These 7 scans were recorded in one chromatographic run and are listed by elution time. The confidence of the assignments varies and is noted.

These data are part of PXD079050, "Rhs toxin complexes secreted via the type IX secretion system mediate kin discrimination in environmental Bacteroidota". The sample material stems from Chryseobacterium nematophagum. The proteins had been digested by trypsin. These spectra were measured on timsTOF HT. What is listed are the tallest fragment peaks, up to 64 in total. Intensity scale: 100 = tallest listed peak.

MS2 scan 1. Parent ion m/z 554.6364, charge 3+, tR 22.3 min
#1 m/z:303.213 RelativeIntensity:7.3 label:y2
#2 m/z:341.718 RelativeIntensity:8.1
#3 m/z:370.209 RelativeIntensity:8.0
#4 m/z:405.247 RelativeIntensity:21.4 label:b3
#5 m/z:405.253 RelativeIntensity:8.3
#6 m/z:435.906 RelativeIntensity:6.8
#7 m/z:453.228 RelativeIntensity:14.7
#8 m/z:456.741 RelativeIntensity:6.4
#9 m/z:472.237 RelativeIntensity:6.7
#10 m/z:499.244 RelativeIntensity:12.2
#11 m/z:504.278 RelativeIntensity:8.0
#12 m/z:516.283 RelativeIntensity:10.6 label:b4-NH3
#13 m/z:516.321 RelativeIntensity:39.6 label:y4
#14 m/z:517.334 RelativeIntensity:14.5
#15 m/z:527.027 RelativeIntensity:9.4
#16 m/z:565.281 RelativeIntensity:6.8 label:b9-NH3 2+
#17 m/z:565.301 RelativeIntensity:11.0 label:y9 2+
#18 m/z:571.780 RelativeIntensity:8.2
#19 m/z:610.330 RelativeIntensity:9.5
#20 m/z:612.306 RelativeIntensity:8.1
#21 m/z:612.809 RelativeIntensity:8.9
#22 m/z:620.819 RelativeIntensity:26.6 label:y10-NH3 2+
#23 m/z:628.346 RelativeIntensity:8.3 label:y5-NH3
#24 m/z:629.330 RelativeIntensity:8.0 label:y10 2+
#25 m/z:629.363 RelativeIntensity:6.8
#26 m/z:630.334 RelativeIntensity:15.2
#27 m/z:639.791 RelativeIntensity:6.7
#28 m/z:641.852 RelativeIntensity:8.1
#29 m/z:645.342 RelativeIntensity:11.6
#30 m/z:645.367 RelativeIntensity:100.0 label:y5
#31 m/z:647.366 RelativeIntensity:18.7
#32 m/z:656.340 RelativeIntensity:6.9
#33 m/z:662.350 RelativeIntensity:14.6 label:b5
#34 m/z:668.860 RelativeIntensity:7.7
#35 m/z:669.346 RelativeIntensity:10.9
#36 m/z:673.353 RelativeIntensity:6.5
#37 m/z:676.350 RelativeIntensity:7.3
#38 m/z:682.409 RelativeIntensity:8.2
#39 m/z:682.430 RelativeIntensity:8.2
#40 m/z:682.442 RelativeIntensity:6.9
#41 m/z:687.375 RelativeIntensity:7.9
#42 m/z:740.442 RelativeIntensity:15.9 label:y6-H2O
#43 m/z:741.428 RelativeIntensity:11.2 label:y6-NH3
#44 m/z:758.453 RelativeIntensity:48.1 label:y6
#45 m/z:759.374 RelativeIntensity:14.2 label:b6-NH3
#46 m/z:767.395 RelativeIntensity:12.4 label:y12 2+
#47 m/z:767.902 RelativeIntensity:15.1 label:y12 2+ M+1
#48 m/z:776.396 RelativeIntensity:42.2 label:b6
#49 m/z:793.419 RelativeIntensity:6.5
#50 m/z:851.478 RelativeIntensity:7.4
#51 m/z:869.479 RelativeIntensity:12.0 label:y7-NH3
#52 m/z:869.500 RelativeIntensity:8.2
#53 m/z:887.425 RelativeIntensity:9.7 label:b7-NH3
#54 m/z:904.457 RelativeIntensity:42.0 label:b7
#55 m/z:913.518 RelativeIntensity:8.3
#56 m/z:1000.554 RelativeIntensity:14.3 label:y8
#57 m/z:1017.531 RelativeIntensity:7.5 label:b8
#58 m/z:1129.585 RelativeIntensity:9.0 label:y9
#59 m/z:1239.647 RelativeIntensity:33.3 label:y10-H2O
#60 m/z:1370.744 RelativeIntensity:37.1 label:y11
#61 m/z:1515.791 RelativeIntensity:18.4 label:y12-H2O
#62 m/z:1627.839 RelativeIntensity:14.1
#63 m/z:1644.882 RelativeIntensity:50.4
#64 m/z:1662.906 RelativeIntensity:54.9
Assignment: KYIQENQLENVKR
Match probability: 0.99
Explained intensity: 58%
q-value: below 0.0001
Stretches of unproven order: N10-V11, K12-R13

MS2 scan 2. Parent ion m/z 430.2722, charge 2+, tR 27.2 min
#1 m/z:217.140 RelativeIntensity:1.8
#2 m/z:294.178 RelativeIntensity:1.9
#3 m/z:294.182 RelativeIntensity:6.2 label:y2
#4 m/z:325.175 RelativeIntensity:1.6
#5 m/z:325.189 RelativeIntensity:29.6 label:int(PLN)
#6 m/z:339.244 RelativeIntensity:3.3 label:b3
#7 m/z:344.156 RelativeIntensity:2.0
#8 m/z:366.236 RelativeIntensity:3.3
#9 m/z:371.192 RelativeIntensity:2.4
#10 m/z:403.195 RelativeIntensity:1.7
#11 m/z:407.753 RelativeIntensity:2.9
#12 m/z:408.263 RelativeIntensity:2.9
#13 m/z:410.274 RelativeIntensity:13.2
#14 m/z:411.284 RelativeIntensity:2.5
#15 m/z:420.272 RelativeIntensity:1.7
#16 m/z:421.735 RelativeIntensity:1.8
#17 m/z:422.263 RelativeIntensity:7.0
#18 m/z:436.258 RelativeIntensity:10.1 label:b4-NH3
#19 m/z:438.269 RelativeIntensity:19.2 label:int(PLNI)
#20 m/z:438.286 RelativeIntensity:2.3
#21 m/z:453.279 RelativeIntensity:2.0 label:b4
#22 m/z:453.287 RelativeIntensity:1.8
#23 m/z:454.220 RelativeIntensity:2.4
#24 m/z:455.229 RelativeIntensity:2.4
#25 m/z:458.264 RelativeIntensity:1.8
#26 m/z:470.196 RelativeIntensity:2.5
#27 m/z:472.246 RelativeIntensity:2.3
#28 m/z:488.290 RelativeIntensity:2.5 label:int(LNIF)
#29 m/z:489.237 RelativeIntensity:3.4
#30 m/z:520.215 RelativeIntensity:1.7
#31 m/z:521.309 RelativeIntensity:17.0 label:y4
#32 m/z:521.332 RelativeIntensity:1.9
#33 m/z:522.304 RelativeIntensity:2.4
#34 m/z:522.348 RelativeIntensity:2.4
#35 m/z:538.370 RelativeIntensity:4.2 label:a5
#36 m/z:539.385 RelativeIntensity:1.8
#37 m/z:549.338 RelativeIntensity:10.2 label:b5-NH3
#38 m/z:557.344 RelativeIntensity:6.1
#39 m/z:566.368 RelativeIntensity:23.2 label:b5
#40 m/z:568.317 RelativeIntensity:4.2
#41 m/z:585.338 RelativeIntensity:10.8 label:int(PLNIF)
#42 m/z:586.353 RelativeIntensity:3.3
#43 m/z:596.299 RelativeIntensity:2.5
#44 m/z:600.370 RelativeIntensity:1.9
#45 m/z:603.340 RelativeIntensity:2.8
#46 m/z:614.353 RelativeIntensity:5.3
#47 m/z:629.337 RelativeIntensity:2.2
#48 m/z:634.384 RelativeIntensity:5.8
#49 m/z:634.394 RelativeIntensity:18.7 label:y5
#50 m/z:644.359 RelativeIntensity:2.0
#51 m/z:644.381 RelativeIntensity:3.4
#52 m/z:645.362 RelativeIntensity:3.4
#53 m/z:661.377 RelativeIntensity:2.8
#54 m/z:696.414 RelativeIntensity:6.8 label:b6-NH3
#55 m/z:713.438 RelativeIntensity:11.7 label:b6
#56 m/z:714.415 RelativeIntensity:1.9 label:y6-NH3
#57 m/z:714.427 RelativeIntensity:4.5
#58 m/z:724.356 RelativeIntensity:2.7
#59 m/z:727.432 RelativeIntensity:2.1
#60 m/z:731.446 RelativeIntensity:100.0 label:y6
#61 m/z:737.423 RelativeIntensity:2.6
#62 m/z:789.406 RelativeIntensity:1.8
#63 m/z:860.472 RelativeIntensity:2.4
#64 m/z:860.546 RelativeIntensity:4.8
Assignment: KPLNIFK
Match probability: 0.99
Explained intensity: 66%
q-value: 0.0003
Source protein: Beta sliding clamp (dnaN, A0A3M7TGK3)
Location: 202-208
Stretches of unproven order: none

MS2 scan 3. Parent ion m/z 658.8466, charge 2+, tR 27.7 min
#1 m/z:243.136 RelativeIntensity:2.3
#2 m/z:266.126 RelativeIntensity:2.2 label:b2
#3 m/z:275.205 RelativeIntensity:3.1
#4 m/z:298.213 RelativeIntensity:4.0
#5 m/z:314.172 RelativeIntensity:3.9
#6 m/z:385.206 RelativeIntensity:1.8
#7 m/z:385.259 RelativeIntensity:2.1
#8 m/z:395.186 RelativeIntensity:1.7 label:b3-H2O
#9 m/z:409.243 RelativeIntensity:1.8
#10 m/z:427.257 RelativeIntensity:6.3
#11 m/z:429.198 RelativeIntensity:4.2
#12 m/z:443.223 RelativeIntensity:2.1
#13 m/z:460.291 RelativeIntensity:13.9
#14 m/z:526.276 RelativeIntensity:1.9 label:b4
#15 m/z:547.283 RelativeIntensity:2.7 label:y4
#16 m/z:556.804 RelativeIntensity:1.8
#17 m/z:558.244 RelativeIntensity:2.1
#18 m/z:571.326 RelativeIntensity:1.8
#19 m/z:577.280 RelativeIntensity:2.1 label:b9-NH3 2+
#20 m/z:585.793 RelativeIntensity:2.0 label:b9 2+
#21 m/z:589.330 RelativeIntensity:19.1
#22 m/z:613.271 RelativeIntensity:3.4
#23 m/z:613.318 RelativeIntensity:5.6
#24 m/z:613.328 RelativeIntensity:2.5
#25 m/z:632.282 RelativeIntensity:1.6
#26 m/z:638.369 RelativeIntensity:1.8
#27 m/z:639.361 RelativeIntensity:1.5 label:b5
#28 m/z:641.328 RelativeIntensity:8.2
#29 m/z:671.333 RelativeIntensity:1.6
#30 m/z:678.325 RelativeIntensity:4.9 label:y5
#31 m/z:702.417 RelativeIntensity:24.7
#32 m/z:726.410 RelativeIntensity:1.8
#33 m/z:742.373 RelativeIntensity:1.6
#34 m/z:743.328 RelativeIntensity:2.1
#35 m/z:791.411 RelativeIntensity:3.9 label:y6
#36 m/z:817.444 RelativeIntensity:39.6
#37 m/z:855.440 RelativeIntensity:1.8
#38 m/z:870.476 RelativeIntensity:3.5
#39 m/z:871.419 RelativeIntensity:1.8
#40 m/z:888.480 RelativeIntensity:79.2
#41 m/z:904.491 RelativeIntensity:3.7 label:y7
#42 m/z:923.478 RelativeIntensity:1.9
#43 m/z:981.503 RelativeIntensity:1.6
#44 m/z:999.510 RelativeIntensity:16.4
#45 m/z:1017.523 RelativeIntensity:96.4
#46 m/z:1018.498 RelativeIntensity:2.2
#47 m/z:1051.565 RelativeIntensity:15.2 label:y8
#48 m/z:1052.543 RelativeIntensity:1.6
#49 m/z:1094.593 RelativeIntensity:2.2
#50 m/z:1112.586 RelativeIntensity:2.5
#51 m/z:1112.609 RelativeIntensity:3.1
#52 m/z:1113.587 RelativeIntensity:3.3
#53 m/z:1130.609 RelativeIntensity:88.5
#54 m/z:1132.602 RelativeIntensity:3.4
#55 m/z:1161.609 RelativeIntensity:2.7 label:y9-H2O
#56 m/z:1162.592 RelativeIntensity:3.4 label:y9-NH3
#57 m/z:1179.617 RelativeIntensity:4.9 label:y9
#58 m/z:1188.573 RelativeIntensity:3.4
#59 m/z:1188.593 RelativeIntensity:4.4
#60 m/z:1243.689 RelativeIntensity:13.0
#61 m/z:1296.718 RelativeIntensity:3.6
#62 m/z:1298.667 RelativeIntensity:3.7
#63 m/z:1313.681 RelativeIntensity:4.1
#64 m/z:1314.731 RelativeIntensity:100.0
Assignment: HQFLLMEDRK
Match probability: 0.90
Explained intensity: 8%
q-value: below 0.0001
Source protein: Orotate phosphoribosyltransferase (pyrE, A0A3M7L7F2)
Location: 288-297
Stretches of unproven order: E7-R9
Looks chimeric with: ALIEADIEGQKK, charge 2, m/z 657.87; its peaks: y2 275.205, b3 298.213, b4 427.257, y4 460.291, y5 589.330, b6 613.318, y6 702.417, y7 817.444, y8 888.480, y9 1017.523, y10 1130.609, y11 1243.689

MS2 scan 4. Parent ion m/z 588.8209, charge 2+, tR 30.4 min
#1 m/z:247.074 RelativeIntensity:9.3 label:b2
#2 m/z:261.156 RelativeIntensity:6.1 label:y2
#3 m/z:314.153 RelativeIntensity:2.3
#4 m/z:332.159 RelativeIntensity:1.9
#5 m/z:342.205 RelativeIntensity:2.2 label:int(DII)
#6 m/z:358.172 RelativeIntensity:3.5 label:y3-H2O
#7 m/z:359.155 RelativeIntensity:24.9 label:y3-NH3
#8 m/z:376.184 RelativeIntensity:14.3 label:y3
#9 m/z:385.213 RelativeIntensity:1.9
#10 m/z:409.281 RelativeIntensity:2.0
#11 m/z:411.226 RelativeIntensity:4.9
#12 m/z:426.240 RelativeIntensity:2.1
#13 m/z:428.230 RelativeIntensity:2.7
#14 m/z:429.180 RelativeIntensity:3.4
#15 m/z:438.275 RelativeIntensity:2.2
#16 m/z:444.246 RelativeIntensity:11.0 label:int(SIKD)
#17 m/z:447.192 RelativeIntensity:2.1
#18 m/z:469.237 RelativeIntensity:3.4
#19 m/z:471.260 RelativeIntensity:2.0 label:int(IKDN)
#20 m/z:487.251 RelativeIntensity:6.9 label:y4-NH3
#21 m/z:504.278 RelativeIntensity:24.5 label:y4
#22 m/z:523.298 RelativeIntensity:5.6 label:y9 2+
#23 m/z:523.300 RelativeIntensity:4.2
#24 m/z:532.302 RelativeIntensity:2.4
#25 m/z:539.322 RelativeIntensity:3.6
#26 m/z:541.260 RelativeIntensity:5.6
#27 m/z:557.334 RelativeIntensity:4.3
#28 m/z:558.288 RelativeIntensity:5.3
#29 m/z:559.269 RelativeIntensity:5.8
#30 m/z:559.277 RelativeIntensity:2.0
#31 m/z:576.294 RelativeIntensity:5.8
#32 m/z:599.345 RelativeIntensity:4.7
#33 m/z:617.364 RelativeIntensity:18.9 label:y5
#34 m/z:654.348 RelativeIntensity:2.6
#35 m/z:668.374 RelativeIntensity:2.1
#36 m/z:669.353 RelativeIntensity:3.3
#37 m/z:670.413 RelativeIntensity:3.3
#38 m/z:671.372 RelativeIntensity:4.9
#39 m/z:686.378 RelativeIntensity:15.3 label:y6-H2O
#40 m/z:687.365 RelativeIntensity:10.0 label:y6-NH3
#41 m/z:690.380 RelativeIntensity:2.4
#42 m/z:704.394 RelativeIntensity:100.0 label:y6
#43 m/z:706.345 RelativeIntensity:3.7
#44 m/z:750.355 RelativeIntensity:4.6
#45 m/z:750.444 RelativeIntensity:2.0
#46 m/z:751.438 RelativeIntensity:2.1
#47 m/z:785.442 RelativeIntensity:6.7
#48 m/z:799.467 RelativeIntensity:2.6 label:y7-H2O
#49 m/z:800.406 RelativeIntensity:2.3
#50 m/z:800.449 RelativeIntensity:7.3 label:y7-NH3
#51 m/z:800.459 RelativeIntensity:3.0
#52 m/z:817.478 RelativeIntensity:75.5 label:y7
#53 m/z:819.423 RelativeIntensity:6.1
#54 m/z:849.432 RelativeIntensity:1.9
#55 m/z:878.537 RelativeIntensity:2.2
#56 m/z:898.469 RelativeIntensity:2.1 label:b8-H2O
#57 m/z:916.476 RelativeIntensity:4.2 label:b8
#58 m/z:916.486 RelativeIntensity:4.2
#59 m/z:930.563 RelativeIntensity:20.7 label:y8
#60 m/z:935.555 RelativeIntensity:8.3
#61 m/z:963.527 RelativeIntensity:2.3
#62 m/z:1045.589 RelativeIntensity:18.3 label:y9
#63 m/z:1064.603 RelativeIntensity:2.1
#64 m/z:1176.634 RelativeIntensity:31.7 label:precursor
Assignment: MDIISIKDNK
Match probability: 0.99
Explained intensity: 74%
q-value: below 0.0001
Stretches of unproven order: N9-K10
Looks chimeric with: LEGKDYLIVK, charge 2, m/z 589.35; its peaks: b6 706.345, y6 750.444, b7 819.423, y7 878.537, y8 935.555, y9 1064.603

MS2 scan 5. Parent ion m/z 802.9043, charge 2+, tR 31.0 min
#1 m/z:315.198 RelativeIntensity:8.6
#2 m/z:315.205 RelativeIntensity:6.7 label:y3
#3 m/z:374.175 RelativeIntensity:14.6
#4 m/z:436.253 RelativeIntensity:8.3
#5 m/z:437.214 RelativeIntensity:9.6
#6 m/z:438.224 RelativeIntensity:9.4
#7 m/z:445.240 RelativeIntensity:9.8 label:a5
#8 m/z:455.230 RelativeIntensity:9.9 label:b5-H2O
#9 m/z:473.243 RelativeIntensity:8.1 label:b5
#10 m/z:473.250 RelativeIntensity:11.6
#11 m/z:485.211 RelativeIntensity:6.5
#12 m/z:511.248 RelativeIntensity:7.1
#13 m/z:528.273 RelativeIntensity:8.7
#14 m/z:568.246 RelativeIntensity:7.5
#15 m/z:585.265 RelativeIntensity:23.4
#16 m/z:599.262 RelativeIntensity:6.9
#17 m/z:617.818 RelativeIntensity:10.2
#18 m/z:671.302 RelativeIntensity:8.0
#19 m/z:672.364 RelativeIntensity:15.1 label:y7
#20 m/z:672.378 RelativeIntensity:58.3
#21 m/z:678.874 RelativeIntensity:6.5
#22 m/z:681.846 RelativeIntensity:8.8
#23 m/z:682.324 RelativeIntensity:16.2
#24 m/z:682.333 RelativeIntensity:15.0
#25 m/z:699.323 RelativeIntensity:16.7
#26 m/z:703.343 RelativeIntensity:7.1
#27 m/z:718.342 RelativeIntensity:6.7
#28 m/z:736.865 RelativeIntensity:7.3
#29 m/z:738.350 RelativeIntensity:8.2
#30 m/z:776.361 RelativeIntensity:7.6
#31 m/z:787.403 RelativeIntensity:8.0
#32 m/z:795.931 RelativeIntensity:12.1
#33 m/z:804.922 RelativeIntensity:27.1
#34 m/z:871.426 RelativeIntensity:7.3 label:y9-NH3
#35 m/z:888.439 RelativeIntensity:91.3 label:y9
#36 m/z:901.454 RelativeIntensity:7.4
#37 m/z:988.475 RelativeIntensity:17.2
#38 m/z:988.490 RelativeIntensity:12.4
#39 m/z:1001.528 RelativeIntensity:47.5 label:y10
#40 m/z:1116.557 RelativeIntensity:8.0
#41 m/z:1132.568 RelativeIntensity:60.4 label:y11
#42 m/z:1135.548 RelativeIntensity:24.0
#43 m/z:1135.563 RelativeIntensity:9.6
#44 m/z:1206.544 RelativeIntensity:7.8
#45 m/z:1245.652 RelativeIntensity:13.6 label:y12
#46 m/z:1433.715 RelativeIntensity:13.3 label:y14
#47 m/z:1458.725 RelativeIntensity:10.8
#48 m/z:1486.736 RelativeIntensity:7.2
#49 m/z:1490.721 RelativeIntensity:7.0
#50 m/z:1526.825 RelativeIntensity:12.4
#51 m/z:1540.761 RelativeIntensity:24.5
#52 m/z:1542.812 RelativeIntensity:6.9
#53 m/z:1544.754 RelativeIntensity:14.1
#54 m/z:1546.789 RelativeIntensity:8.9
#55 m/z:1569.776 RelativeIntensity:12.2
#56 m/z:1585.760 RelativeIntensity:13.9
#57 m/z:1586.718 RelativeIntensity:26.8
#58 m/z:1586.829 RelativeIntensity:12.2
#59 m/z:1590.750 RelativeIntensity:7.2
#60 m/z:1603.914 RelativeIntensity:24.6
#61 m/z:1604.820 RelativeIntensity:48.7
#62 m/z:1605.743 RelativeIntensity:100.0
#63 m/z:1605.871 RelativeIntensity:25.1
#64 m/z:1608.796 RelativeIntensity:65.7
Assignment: GNSTLMISETANAPAK
Match probability: 0.90
Explained intensity: 25%
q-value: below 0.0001
Source protein: Large ribosomal subunit protein uL10 (rplJ, A0A3M7TMI0)
Location: 79-94
Stretches of unproven order: G1-N2, S3-T4, S8-E9, T10-A13, P14-K16

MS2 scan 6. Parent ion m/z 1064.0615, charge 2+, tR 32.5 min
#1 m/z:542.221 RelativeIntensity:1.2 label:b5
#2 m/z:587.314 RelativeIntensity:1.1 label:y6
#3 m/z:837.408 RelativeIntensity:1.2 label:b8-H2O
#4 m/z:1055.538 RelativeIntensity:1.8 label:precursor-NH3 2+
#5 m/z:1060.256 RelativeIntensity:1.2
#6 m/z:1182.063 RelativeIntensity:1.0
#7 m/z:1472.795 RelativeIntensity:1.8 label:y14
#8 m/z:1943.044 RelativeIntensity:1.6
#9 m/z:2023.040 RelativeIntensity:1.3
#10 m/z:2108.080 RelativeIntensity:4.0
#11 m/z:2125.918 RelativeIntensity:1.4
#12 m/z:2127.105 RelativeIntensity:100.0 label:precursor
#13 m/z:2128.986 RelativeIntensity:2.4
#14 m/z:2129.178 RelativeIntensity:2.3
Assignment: NANQNITVLTKDDIANSPAK
Match probability: 0.60
Also possible: another sequence or form [0.40]

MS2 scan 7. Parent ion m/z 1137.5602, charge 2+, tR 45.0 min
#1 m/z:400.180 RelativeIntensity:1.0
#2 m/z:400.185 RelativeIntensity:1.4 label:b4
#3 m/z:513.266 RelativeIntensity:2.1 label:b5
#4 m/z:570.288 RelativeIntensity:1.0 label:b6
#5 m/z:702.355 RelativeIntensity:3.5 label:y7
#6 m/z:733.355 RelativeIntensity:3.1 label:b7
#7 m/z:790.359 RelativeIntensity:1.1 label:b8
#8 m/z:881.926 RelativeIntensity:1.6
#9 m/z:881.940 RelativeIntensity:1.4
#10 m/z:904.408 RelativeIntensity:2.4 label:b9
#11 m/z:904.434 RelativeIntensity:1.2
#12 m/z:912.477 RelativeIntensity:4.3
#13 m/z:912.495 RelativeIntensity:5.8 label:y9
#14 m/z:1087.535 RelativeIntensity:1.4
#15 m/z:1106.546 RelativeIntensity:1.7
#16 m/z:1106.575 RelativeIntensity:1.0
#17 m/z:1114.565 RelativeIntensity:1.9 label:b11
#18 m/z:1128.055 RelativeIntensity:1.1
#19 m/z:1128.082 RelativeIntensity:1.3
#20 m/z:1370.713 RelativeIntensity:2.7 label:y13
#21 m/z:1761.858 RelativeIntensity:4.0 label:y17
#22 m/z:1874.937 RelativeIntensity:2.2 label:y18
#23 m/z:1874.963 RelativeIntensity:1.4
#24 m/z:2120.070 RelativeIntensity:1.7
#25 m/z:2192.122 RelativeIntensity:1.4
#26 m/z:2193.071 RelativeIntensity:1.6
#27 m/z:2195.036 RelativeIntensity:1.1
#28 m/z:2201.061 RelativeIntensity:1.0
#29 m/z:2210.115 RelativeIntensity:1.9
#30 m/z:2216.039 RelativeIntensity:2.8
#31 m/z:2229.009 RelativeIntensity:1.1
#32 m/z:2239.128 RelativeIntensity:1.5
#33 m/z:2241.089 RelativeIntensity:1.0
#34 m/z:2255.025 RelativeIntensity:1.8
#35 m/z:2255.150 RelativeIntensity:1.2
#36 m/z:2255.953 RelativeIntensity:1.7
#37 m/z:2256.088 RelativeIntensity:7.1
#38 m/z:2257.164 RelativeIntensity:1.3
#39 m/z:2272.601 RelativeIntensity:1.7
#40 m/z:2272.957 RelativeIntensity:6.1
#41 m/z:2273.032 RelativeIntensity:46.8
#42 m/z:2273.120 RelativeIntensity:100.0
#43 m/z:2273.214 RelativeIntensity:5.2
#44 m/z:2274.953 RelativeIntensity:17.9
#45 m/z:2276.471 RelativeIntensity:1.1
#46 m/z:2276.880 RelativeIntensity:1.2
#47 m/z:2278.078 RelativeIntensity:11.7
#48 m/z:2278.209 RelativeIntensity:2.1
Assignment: GQDVIGYGNPITM[+15.9949]PIGEAVNGR
Match probability: 0.90
Explained intensity: 12%
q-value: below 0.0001
Source protein: ATP synthase subunit beta (atpD, A0A3M7TGU0)
Location: 71-92
Stretches of unproven order: G1-V4, P10-I11, T12-M13, P14-I15, G16-R22